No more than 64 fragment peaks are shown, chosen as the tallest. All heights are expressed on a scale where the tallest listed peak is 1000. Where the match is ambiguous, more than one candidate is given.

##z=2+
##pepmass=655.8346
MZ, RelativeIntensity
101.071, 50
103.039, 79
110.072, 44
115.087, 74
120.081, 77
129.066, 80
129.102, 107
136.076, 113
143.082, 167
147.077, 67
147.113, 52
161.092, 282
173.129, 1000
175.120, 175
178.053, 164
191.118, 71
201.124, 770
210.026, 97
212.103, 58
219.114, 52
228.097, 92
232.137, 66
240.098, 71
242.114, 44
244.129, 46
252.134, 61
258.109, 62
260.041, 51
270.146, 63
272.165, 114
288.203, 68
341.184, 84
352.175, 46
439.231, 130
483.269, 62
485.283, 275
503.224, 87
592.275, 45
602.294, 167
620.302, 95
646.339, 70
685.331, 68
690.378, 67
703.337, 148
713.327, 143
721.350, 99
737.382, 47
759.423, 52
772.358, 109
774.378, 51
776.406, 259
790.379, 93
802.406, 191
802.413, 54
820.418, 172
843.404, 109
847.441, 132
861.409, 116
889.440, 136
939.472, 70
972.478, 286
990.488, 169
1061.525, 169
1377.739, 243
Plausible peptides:
#1 TVAGGAYTVSTAAAA: fairly high, 90%
Modifications: none | Elemental formula: C56H91N15O21 | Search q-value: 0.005 | Protein: Large ribosomal subunit protein eL43A (RPL43A, P0CX25) | Position in protein: 63-77 | Neutral mass: 1309.655 Da | Cleavage: one end was not made by the enzyme | Residues the ladder does not order: T1-V2, A3-Y7, S10-A13
Peak labels: 101.07 = internal-AG-CO, 129.07 = internal-AG, 136.08 = immonium Y, 143.08 = y(2)-H2O, 161.09 = y(2), 173.13 = a(2), 201.12 = b(2), 244.13 = internal-TAA, 439.23 = b(6)-H2O, 602.29 = b(7)-H2O, 620.30 = b(7), 703.34 = b(8)-H2O, 721.35 = b(8), 802.41 = b(9)-H2O, 820.42 = b(9), 889.44 = b(10)-H2O, 990.49 = b(11)-H2O, 1061.53 = b(12)-H2O

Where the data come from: The study's record names Chlamydomonas reinhardtii and Saccharomyces cerevisiae. Yeast grown in full glucose medium, glass-bead lysis, GFP-Trap pull-down, on-bead trypsin digest, C18 stage tips; 30 cm C18 column, 90 min gradient, Q Exactive HF, data-dependent top15 HCD. Conditions of this sample: material: cell lysate; medium: full medium with 2% glucose; extract: GFP-Trap co-immunoprecipitation, on-bead tryptic digest. Cleaved with trypsin. Tandem mass spectra were obtained on Q Exactive HF. Note that fragments of known charge are reported as if singly charged.